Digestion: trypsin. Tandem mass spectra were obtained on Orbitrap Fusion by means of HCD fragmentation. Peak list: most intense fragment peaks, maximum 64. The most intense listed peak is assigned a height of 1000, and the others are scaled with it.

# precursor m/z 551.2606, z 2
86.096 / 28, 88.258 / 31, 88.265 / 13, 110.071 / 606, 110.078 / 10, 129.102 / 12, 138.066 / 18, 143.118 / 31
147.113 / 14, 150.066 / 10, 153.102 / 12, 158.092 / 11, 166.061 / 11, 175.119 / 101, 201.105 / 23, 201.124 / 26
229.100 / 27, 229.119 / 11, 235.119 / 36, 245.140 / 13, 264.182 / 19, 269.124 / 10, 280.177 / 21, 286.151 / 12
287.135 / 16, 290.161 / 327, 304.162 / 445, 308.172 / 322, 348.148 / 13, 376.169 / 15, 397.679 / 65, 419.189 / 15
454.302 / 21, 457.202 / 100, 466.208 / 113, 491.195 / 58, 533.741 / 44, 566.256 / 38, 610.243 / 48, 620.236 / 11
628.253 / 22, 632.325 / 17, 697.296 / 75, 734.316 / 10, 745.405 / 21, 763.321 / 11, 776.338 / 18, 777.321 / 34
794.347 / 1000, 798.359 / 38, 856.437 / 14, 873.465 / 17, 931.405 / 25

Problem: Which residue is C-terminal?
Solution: The residue is arginine (R).

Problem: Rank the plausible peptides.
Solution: {"GLHPMFDER": "99%"}

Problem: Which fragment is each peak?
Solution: immonium L/I = 86.096 | immonium H = 110.071 | a2 = 143.118 | b2-H2O = 153.102 | y1-NH3 = 158.092 | y1 = 175.119 | PM-CO internal = 201.105 | PM internal = 229.100 | HP internal = 235.119 | a3 = 280.177 | y2-H2O = 286.151 | y2-NH3 = 287.135 | b3-H2O = 290.161 | y2 = 304.162 | b3 = 308.172 | PMF internal = 376.169 | y6²⁺ = 397.679 | y3 = 419.189 | y7-H2O²⁺ = 457.202 | y7²⁺ = 466.208 | PMFD internal = 491.195 | y4 = 566.256 | PMFDE internal = 620.236 | y5 = 697.296 | y6-H2O = 776.338 | y6-NH3 = 777.321 | y6 = 794.347 | b7 = 798.359 | y7 = 931.405

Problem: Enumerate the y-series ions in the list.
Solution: y1, y2, y3, y4, y5, y6 and y7.

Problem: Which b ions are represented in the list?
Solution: b3 and b7.

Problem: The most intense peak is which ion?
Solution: The ion y6 accounts for m/z 794.347: the last 6 residues (PMFDER), charge 1+.